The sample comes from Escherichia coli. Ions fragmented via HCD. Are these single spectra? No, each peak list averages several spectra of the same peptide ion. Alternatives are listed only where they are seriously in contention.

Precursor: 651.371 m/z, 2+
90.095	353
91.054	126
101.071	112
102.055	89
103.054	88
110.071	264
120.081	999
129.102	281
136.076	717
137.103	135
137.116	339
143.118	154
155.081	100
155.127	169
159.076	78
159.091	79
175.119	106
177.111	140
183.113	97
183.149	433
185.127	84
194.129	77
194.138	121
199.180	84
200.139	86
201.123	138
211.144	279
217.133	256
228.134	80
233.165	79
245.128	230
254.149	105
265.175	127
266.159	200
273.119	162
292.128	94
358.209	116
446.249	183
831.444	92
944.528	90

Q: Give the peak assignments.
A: 101.071 [immonium Q], 120.081 [immonium F], 136.076 [immonium Y], 137.116 [y1-H2O+], 155.127 [y1+], 159.076 [int(SA)], 183.113 [int(LS-H2O)], 183.149 [int(PL-CO)], 200.139 [int(NI-CO)], 201.123 [int(LS)], 211.144 [int(PL)], 217.133 [a2+], 228.134 [int(NI)], 245.128 [b2+], 265.175 [y2-H2O+], 266.159 [y2-NH3+], 273.119 [int(SAN)], 292.128 [int(YQ)], 358.209 [b3+], 446.249 [y3+], 831.444 [y7+], 944.528 [y8+]

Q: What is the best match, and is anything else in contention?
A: FPLLSANIYQK(+8.01) 99%